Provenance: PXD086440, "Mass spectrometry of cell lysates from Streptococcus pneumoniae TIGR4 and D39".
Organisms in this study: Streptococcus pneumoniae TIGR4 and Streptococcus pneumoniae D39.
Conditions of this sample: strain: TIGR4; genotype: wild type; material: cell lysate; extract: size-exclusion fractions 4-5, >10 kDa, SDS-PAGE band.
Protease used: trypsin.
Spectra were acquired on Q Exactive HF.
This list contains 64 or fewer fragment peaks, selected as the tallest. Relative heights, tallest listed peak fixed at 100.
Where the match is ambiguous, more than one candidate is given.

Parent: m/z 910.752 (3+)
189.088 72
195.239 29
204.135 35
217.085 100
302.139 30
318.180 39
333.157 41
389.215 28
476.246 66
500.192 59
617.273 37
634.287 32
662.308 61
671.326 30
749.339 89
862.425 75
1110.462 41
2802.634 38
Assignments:
a(2): 189.088
y(2): 204.135
b(2): 217.085
y(3): 318.180
internal-FNA: 333.157
y(4): 389.215
y(5): 476.246
b(5)-H2O: 500.192
b(6): 617.273
y(7): 662.308
y(8): 749.339
y(9): 862.425
Best candidate: SEVSDVFNAVIDGTDATM(ox)LSGESANGK (probable, 90%)
Chemical formula: C112H180N30O47S | Calculated monoisotopic mass: 2729.2338 Da | Share of listed intensity explained: 78% | Cleavages seen: 9 of 26 | From protein: Pyruvate kinase (pyk, A0A0H2ZQE0) | Observed mass: 2729.234 Da | Order not shown by the fragments: S1-E2, V3-V6, F7-M18, G21-E22, G26-K27